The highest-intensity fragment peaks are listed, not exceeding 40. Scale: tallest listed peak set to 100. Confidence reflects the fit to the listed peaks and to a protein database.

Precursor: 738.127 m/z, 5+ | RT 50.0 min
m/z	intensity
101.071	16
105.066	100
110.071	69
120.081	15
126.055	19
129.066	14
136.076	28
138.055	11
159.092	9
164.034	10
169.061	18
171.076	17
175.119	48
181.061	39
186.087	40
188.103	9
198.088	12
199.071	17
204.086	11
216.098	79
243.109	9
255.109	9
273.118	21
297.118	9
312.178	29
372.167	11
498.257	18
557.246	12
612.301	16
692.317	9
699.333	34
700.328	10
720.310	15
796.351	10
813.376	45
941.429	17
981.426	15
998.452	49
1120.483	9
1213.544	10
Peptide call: SQGQSFHYGQTGGQGLSSHQGQTDSQGQNSNWHR
Confidence: high
Could also be: n/a
Modified residues: none
Chemical formula: C151H220N54O56
Calculated monoisotopic mass: 3685.6027 Da
Share of listed intensity explained: 69%
Bond coverage: 12 of 33
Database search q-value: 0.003
Protein: Repetin (Rptn, P97347)
Residues: 528-561
Taxon: Mus musculus
Neutral mass: 3685.599 Da
Order not shown by the fragments: S1-Q2, Q4-Q10, T11-D24, S25-Q26
Assigned peaks:
  101.071 imm. Q
  110.071 imm. H
  120.081 imm. F
  136.076 imm. Y
  159.092 imm. W
  175.119 y1+
  186.087 int QG
  188.103 a2+
  198.088 b2-H2O+
  199.071 b2-NH3+
  216.098 b2+
  243.109 int QN
  255.109 b3-H2O+
  273.118 b3+
  312.178 y2+
  372.167 int SFH
  498.257 y3+
  612.301 y4+
  699.333 y5+
  796.351 y6-NH3+
  813.376 y6+
  941.429 y7+
  981.426 y8-NH3+
  998.452 y8+
  1120.483 b10+
  1213.544 y10+

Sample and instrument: The sample material stems from Mus musculus. Tissue proteins digested, glycopeptides enriched and desialylated (sialidase), optionally fractionated on ODS; analysed on monolithic column nanoLC with LTQ Orbitrap Velos, data-dependent HCD. Experimental condition: material: stomach. Digestion was done with trypsin. Acquisition was done on LTQ Orbitrap Velos.